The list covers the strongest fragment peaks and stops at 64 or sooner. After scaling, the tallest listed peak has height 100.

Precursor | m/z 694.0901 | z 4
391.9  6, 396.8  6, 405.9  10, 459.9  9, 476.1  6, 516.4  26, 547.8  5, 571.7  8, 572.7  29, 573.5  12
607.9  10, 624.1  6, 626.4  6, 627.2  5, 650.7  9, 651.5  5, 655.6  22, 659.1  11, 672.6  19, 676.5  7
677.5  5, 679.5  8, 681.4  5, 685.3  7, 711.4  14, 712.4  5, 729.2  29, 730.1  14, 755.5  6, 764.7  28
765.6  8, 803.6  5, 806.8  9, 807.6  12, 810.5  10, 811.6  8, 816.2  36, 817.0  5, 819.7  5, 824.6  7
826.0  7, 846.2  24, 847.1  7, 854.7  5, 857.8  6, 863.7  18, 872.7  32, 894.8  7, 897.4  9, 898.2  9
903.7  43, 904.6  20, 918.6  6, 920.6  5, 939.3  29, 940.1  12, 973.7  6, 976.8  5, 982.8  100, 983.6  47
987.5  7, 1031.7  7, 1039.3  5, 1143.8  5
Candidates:
1. GKLPAETISADYALEYGTDSLYMHK (high, 90%)
Monoisotopic mass: 2772.3316 Da; Mass error: -0.1 ppm; Intensity explained: 42%; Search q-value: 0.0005; Observed mass: 2772.331 Da
Peak identities: y10++ 607.9 | y11++ 672.6 | y12++ 729.2 | y13++ 764.7 | y14++ 846.2 | y15++ 903.7 | y16++ 939.3 | y17++ 982.8 | y17+++ 655.6 | y18++ 1039.3 | y23+++ 863.7 | b8 810.5 | b8++ 405.9 | b9 897.4 | b12++ 624.1

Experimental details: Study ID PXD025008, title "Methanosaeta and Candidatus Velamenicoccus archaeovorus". Experimental condition: run type: fraction series; organism: Methanosaeta and Candidatus Velamenicoccus archaeovorus (enrichment culture); material: cells; medium: methanogenic medium with limonene as carbon source; fraction: gel slice 10. Digest: trypsin. MS instrument: LTQ Orbitrap Velos | fragmentation: CID. Fragments were measured at unit resolution, so match them within 0.5 m/z.